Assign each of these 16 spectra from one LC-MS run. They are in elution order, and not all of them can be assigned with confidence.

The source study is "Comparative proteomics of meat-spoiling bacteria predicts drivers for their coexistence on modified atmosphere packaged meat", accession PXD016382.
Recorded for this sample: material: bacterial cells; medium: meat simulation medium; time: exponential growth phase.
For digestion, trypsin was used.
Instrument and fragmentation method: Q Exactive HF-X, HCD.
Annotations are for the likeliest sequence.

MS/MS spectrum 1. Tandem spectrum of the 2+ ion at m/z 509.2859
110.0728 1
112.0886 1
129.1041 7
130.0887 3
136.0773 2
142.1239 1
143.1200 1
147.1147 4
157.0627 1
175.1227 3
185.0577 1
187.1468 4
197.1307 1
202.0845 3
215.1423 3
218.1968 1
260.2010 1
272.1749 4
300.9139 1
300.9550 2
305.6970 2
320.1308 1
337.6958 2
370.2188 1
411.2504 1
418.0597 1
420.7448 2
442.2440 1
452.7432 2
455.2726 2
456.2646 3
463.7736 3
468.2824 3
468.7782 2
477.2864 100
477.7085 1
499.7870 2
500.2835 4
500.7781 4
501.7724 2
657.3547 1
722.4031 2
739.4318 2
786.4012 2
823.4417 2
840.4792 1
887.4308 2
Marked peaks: none made
Peptide matches: unidentified

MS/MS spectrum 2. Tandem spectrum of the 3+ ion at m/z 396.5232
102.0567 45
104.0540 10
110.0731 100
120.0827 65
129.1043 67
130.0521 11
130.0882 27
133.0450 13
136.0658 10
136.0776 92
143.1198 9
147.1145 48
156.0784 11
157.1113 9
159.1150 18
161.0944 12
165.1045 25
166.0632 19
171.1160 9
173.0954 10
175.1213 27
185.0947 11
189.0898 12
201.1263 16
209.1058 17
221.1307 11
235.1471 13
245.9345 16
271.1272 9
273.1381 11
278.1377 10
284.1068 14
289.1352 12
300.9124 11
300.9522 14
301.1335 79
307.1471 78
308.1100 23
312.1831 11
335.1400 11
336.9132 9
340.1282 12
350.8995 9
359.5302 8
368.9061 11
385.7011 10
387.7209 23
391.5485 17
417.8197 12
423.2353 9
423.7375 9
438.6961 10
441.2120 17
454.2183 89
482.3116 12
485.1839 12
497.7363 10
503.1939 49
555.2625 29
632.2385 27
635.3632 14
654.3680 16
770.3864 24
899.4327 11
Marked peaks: none made
Peptide matches: no confident match

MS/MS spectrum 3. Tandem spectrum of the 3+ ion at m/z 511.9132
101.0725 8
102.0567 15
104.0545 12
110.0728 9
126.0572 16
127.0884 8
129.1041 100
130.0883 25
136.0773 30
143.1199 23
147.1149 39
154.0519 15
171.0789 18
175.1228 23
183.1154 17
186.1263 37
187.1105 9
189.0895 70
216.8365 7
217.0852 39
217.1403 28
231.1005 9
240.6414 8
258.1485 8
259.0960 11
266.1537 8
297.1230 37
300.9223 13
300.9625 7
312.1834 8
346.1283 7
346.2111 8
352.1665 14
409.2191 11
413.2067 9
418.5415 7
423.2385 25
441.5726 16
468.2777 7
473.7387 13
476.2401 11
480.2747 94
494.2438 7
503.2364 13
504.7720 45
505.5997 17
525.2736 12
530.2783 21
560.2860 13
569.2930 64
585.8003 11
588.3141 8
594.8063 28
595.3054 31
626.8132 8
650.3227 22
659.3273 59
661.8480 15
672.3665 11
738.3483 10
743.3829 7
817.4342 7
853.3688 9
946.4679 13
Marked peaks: none made
Peptide matches: unidentified

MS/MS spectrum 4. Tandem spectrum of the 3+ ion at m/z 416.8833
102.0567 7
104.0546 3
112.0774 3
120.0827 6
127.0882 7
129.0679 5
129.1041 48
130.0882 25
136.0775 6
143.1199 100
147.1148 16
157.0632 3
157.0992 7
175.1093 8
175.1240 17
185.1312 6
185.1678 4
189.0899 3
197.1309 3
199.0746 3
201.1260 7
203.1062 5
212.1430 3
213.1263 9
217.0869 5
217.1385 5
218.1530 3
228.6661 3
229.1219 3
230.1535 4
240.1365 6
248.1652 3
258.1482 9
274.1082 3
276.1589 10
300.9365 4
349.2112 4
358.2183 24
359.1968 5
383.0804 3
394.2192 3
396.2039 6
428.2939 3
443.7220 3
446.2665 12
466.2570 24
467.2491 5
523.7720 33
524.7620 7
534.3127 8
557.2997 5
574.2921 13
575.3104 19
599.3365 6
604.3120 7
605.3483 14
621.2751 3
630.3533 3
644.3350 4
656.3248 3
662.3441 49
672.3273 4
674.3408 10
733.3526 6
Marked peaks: none made
Peptide matches: unassigned

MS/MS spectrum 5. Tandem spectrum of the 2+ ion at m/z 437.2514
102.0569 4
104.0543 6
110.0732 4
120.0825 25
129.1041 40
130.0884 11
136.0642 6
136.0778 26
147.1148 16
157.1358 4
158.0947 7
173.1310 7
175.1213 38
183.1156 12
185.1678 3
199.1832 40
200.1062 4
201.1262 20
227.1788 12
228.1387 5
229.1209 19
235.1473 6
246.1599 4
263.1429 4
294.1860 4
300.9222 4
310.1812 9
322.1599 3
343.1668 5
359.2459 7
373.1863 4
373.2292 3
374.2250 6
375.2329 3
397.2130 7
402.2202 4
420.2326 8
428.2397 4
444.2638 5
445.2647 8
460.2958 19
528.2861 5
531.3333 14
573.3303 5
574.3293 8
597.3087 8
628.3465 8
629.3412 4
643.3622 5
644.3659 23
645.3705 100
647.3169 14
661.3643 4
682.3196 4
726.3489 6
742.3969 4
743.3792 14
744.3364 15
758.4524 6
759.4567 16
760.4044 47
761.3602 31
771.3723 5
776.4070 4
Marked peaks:
mz,ion
175.1213,y1 +R
246.1599,y2 +A
359.2459,y3 +L
460.2958,y4 +T
531.3333,y5 +A
645.3705,y6 +N
760.4044,y7 +D
229.1209,b2 +ID
343.1668,b3 +N
158.0947,y1-NH3
628.3465,y6-NH3
742.3969,y7-H2O
743.3792,y7-NH3
201.1262,a2
428.2397,precursor-H2O^2
Peptide matches:
- IDNATLAR - high, 99%
Precursor error: +19.1 ppm

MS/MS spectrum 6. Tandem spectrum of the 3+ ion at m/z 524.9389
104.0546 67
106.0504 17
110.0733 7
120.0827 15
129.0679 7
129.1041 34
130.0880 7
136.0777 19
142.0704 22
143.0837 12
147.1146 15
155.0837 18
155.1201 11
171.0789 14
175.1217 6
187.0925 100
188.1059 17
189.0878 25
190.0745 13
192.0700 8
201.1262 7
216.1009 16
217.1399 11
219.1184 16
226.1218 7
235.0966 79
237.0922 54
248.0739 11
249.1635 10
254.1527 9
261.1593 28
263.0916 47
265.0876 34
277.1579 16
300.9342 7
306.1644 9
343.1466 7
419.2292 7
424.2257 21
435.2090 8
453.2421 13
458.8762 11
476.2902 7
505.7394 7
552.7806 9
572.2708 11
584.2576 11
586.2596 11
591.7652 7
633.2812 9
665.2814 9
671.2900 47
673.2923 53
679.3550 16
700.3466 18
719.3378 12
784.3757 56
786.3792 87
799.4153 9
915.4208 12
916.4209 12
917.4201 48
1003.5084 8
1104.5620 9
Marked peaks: none made
Peptide matches: unknown

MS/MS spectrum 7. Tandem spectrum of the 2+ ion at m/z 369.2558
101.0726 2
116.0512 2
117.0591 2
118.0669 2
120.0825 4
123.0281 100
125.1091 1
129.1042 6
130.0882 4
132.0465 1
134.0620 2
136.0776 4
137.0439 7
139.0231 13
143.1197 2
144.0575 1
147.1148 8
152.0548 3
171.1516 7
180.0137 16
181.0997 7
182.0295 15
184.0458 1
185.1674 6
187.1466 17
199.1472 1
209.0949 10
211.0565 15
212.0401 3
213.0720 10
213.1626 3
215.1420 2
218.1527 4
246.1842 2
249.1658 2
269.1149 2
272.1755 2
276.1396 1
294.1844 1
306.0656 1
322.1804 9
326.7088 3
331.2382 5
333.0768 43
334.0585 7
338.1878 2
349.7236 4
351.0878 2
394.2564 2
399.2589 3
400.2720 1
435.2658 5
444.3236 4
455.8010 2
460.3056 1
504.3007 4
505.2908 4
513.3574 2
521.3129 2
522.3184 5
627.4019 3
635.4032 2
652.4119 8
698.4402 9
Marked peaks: none made
Peptide matches: no confident match

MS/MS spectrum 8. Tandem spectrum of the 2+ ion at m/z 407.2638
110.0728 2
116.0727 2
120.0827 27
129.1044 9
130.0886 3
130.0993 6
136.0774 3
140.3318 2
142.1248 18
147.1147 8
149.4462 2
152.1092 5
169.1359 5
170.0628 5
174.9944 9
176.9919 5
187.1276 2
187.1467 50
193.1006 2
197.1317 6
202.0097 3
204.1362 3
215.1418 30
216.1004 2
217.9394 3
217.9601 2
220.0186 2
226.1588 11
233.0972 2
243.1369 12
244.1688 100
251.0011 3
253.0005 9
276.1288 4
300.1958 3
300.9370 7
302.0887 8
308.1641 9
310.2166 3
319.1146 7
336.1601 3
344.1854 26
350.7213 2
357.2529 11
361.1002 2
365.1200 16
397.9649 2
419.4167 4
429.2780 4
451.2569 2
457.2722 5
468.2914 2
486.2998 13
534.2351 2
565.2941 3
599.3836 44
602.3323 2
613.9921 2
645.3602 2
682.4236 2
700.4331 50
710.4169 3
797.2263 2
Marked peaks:
mz,ion
147.1147,y1 +K
244.1688,y2 +P
357.2529,y3 +I
486.2998,y4 +E
599.3836,y5 +I
300.1958,y5^2
700.4331,y6 +T
350.7213,y6^2
215.1418,b2 +IT
457.2722,b4 +IE
129.1044,y1-H2O
130.0886,y1-NH3
226.1588,y2-H2O
468.2914,y4-H2O
682.4236,y6-H2O
197.1317,b2-H2O
310.2166,b3-H2O
187.1467,a2
429.2780,a4
243.1369,IE internal
344.1854,TIE internal
Peptide matches:
- ITIEIPK - fairly high, 95%
Precursor error: +15.1 ppm

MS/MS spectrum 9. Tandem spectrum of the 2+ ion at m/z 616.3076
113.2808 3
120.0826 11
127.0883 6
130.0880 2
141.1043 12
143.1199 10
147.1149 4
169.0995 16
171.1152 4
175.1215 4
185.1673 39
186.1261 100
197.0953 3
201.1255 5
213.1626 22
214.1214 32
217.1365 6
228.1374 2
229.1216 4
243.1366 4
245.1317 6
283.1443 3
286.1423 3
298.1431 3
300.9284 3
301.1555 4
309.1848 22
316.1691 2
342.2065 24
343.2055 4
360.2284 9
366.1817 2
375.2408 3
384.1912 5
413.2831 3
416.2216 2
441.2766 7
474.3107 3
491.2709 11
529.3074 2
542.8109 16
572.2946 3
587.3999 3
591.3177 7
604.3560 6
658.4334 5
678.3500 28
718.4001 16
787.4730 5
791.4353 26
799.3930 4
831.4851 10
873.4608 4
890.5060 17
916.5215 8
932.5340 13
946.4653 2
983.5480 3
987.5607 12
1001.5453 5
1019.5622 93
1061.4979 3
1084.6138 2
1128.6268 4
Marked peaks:
mz,ion
147.1149,y1 +K
799.3930,y7
946.4653,y8 +F
1061.4979,y9 +D
171.1152,b2 +GL
286.1423,b3 +D
130.0880,y1-NH3
143.1199,a2
120.0826,F immonium
Peptide matches:
- GLDFSTSTFEK - very low, 35%
- something else - medium, 65%
Another precursor seems to contribute: VIEVISSELSR (2+, m/z 616.36): y1 175.1215, b2 213.1626, b3 342.2065, y3 375.2408, b4 441.2766, y5 591.3177, y6 678.3500, y7 791.4353, y8 890.5060

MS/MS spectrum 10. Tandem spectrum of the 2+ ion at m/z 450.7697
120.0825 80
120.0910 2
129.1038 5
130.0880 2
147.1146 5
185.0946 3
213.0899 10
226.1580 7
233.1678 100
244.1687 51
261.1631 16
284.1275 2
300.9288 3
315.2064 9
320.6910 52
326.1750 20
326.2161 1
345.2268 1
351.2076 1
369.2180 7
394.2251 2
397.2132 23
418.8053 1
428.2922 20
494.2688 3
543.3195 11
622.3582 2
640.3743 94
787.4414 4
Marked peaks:
mz,ion
147.1146,y1 +K
244.1687,y2 +P
315.2064,y3 +A
428.2922,y4 +L
543.3195,y5 +D
640.3743,y6 +P
320.6910,y6^2
787.4414,y7 +F
394.2251,y7^2
261.1631,b2 +LF
129.1038,y1-H2O
130.0880,y1-NH3
226.1580,y2-H2O
622.3582,y6-H2O
233.1678,a2
185.0946,PD-CO internal
213.0899,PD internal
326.1750,PDL internal
397.2132,PDLA internal
494.2688,PDLAP internal
120.0825,F immonium
Peptide matches:
- LFPDLAPK - high, 99%
Precursor error: +14.6 ppm

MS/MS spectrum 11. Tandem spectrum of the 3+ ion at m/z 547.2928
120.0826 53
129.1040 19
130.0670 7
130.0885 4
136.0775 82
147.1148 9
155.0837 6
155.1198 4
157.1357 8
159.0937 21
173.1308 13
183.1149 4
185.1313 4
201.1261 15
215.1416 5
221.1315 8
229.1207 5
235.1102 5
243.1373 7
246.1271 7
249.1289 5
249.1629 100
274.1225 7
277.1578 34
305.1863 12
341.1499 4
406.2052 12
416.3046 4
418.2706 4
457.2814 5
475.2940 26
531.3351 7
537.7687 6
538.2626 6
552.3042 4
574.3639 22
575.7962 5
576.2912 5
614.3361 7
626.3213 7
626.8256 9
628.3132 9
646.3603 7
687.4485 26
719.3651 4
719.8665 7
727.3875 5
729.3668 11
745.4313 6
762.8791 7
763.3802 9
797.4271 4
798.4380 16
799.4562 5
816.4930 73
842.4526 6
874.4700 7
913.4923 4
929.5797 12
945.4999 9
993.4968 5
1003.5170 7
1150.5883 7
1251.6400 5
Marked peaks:
mz,ion
614.3361,y4
729.3668,y5 +D
842.4526,y6 +L
913.4923,y7 +A
628.3132,b6
727.3875,b7 +V
136.0775,Y immonium
Peptide matches:
- GRGIDEVALDYIYR - fairly high, 85%
- something else - very low, 15%
Precursor error: +12.2 ppm

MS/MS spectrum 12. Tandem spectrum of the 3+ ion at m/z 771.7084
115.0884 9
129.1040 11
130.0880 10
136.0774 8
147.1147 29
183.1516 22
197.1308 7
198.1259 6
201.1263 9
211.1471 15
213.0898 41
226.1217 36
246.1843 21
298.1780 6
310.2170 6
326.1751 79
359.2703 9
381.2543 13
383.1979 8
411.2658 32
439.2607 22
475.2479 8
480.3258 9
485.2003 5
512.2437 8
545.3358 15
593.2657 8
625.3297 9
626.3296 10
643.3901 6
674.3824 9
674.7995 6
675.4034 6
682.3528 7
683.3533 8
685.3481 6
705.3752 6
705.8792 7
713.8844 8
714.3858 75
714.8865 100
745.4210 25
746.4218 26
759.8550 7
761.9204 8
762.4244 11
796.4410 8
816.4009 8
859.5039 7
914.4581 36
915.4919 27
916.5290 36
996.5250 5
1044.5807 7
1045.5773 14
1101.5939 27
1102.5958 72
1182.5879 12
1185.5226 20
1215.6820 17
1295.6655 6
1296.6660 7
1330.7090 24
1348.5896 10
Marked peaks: none made
Peptide matches: unassigned

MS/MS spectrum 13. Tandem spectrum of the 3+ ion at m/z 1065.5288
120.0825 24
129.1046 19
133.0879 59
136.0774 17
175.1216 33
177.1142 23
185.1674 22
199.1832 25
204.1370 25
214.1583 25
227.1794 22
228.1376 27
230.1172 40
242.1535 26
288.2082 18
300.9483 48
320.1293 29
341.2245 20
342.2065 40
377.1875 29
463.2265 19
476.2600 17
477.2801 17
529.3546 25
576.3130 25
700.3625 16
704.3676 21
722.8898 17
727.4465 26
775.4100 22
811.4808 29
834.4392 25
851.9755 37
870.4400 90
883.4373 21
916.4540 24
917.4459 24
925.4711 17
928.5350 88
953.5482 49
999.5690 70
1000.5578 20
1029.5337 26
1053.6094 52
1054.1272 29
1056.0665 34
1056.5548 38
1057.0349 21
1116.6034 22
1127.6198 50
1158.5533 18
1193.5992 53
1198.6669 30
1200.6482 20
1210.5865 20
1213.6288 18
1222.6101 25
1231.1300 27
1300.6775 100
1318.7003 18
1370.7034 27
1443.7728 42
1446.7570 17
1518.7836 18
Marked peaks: none made
Peptide matches: unidentified

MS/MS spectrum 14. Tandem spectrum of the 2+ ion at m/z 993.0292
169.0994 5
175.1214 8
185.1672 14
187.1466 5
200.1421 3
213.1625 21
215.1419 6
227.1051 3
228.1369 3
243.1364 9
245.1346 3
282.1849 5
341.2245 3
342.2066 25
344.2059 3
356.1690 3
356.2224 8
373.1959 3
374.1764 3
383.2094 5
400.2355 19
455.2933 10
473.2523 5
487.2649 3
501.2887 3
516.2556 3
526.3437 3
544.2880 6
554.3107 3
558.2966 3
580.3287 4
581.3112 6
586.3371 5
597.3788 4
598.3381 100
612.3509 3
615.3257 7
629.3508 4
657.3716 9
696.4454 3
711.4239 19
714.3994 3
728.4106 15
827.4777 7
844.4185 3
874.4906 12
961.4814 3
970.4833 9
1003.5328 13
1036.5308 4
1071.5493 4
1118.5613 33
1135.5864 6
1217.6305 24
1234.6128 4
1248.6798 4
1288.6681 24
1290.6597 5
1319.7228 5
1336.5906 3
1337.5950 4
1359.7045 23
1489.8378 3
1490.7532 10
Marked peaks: none made
Peptide matches: no confident match

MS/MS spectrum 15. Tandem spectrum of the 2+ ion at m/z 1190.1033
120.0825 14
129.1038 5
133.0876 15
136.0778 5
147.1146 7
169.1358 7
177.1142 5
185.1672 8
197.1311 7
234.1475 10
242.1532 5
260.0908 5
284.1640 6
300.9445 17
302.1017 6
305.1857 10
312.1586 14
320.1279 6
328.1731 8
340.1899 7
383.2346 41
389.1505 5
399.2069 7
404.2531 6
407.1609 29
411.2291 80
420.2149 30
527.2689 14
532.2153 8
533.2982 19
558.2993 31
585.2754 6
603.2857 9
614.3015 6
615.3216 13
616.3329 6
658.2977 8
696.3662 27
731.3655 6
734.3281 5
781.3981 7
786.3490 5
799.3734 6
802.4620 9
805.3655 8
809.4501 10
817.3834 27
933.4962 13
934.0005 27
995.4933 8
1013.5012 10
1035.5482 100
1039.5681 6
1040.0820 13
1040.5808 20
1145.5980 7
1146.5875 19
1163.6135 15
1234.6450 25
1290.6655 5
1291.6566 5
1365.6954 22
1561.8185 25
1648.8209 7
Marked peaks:
mz,ion
147.1146,y1 +K
404.2531,y4 +SLG
302.1017,b3 +DAD
532.2153,b5 +MV
129.1038,y1-H2O
120.0825,F immonium
Peptide matches:
- DADMVIFDQELQLENTISLGK - low, 45%
- something else - low, 55%

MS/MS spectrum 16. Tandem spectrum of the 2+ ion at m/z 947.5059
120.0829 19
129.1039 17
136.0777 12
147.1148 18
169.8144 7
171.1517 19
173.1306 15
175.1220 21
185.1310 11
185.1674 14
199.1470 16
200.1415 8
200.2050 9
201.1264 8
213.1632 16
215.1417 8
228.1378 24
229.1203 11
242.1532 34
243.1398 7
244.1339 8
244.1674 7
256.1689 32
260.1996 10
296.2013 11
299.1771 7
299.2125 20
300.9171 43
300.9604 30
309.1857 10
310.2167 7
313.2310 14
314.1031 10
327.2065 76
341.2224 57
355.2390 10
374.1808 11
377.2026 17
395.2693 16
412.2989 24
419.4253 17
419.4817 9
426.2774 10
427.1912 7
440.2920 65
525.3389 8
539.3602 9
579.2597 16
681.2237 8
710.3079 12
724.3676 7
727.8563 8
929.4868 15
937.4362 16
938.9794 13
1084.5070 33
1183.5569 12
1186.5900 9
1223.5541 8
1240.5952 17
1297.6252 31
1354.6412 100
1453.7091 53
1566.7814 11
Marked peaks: none made
Peptide matches: no reliable match